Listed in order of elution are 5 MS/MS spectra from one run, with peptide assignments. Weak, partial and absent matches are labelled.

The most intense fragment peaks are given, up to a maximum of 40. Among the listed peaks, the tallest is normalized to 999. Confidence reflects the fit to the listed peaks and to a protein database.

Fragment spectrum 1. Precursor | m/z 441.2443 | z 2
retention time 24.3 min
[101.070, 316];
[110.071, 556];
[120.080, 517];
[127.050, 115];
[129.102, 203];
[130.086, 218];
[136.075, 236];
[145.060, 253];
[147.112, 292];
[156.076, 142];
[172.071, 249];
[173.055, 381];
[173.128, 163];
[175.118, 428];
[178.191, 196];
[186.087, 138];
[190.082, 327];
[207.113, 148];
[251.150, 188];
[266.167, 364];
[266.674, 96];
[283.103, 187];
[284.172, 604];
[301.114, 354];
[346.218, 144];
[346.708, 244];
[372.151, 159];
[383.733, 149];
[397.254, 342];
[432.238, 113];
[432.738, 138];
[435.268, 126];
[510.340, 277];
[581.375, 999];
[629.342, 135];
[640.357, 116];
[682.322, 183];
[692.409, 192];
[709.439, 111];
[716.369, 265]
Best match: DGQALLHK (99%)
Calculated monoisotopic mass: 880.4767 Da
Intensity explained: 63%
Specificity: one end was not made by the enzyme
Residues the ladder does not order: none
Matched peaks:
immonium Q: 101.070
immonium H: 110.071
y(1)-18: 129.102
y(1)-17: 130.086
a(2): 145.060
y(1): 147.112
b(2): 173.055
int(GQ): 186.087
int(LH): 251.150
b(3)-18: 283.103
y(2): 284.172
b(3): 301.114
y(6)-17^2: 346.708
b(4): 372.151
y(7)^2: 383.733
y(3): 397.254
precursor-18^2: 432.238
precursor-17^2: 432.738
int(ALLH): 435.268
y(4): 510.340
y(5): 581.375
y(6)-17: 692.409
y(6): 709.439

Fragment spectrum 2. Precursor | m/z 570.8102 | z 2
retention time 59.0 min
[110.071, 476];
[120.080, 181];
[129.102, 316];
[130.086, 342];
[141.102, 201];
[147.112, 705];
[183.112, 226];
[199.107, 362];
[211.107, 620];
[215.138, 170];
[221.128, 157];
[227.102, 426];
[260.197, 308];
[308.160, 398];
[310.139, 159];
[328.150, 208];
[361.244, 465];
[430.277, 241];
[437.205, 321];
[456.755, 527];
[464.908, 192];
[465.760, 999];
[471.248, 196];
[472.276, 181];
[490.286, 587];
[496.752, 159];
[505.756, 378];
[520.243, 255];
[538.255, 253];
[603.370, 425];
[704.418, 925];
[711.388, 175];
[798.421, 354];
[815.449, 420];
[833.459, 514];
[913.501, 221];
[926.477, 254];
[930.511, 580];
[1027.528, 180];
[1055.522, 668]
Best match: IN[Ammonia-loss]PETLETIK (75%); anything else (25%)
Matched peaks:
y(1)-18: 129.102
y(1)-17: 130.086
y(1): 147.112
a(2): 183.112
int(PE-28): 199.107
b(2): 211.107
int(TL): 215.138
int(PE): 227.102
y(2): 260.197
b(3): 308.160
int(PET-18): 310.139
int(PET): 328.150
y(3): 361.244
b(4): 437.205
y(8)-18^2: 456.755
y(8)^2: 465.760
y(4)-18: 472.276
y(4): 490.286
y(9)-17^2: 505.756
b(5)-18: 520.243
b(5): 538.255
y(5): 603.370
y(6): 704.418
y(7)-18: 815.449
y(7): 833.459
y(8): 930.511
y(9): 1027.528

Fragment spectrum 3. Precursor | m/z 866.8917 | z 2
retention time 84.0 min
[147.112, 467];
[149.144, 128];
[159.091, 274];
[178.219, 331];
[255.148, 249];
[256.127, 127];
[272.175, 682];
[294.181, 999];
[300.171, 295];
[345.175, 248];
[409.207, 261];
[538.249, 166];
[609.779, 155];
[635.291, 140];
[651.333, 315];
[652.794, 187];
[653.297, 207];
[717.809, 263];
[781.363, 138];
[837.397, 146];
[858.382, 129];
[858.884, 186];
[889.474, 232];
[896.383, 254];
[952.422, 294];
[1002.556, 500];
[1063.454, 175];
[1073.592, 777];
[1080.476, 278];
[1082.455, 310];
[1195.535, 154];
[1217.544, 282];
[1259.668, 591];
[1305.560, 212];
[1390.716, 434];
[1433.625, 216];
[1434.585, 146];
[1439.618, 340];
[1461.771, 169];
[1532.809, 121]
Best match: WLESHQDADIEDFK (99%)
Calculated monoisotopic mass: 1731.7740 Da
Intensity explained: 60%
Specificity: one end was not made by the enzyme
Residues the ladder does not order: W1-L2, A8-D9
Matched peaks:
y(1): 147.112
immonium W: 159.091
a(2): 272.175
y(2): 294.181
b(2): 300.171
y(3): 409.207
y(4): 538.249
b(5)-18: 635.291
y(5): 651.333
y(11)^2: 652.794
b(5): 653.297
b(6): 781.363
y(7): 837.397
precursor-17^2: 858.382
precursor-17^2 M+1: 858.884
b(7): 896.383
y(8): 952.422
y(9)-17: 1063.454
y(9): 1080.476
b(9): 1082.455
b(10): 1195.535
y(10): 1217.544
y(12): 1433.625
b(12): 1439.618

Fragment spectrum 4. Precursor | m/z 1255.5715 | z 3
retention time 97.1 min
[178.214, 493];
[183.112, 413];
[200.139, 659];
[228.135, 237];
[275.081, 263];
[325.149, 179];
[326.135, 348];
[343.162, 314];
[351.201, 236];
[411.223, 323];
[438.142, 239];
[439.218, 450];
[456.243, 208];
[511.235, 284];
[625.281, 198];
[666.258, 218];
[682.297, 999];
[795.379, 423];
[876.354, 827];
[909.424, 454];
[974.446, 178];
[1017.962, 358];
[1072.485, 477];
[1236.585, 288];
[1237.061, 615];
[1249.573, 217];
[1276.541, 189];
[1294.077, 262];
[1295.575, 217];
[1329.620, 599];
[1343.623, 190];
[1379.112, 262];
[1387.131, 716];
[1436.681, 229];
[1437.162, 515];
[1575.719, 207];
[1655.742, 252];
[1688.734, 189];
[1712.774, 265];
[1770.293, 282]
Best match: QVDLC[Carbamidomethyl]NYVSVN[Deamidated]GATAHPHIENDGTVYNIGNC[Carbamidomethyl]FGK (85%); QVDLC[Carbamidomethyl]NYVSVNGATAHPHIEN[Deamidated]DGTVYNIGNC[Carbamidomethyl]FGK (10%)
Positional isomers that this scan does not fully resolve.
Calculated monoisotopic mass: 3763.6995 Da
Intensity explained: 74%
Residues the ladder does not order: Q1-V2, C5-Y7, G12-H16, P17-D22, G23-V25, F32-K34
Matched peaks (top candidate):
a(2): 200.139
b(2): 228.135
int(C[Carbamidomethyl]N): 275.081
b(3)-18: 325.149
b(3)-17: 326.135
b(3): 343.162
y(3): 351.201
int(C[Carbamidomethyl]NY): 438.142
b(4)-17: 439.218
b(4): 456.243
y(4): 511.235
y(5): 625.281
y(6): 682.297
y(7): 795.379
b(7)-17: 876.354
y(8): 909.424
b(8)-18: 974.446
y(18)^2: 1017.962
y(9): 1072.485
y(23)^2: 1236.585
precursor-18^3: 1249.573
b(11)-17: 1276.541
y(24)^2: 1294.077
y(12): 1329.620
y(25)^2: 1343.623
y(26)^2: 1387.131
y(27)^2: 1436.681
b(15)-18: 1575.719
b(16)-18: 1712.774

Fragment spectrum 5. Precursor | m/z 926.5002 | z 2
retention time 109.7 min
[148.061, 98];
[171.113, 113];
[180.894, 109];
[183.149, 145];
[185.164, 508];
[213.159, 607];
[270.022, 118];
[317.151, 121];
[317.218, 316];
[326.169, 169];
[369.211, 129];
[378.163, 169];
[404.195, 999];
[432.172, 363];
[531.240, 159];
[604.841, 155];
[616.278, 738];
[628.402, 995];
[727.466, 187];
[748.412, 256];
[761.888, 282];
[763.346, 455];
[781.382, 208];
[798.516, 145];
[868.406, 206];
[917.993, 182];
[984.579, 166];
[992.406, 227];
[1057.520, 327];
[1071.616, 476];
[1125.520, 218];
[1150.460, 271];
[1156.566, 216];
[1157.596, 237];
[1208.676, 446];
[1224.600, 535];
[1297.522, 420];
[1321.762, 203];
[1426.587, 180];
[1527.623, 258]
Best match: TSQDVLHSWAVPTLGLK (99%)
Calculated monoisotopic mass: 1850.9890 Da
Intensity explained: 52%
Specificity: one end was not made by the enzyme
Residues the ladder does not order: T1-D4, P12-L14, G15-K17
Matched peaks:
int(AV): 171.113
int(VL-28): 185.164
int(VL): 213.159
y(3): 317.218
int(AVPT): 369.211
b(4): 432.172
b(5): 531.240
y(11)^2: 604.841
y(6): 628.402
y(7): 727.466
b(7): 781.382
y(8): 798.516
b(8): 868.406
precursor-17^2: 917.993
y(9): 984.579
y(10): 1071.616
b(10): 1125.520
y(11): 1208.676
b(11): 1224.600
y(12): 1321.762

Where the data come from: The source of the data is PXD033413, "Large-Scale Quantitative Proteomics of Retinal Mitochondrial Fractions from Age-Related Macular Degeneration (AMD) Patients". Taxonomy: Homo sapiens. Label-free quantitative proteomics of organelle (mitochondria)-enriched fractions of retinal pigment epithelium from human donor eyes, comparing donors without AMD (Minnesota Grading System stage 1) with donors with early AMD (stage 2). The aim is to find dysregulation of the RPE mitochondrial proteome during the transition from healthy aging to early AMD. Sample conditions: material: retinal pigment epithelium, organelle-enriched fraction; clinical group: no AMD (Minnesota Grading System stage 1). Digestion: trypsin. Source instrument: Orbitrap Fusion Lumos.